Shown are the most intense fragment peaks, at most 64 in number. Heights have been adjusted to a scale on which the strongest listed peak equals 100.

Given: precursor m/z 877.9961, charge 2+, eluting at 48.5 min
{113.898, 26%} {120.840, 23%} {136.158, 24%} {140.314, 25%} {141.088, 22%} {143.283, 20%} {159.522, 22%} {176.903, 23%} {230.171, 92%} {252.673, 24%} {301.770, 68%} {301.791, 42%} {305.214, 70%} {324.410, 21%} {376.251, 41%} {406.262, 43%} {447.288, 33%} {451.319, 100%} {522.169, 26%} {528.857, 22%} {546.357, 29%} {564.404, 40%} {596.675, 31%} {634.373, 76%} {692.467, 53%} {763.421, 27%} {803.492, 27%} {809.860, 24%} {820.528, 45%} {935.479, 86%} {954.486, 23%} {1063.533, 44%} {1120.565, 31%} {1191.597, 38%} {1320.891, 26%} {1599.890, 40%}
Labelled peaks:
451.319  y(1)
935.479  b(6)
634.373  b(3)
305.214  tag ion
692.467  y(4)
820.528  y(5)
1063.533  b(7)
406.262  b(1)
564.404  y(2)
1191.597  b(9)
1120.565  b(8)
803.492  y(5)-NH3
763.421  b(4)
Shortlist:
#1 (tmtpro)-TLDEGDQGALK(tmtpro) (firm)
Mods: a TMTpro tag on the N-terminus and a TMTpro tag on K11
Chemical formula: C63[13C]14H129N15[15N]4O26
Mass error: +3.9 ppm
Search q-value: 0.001

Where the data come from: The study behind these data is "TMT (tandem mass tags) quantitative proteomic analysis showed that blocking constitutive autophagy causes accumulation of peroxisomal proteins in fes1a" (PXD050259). Species of origin: Arabidopsis thaliana. Sample details: material: seedlings; medium: MS solid medium. Protease: trypsin. Measured on Q Exactive HF (HCD).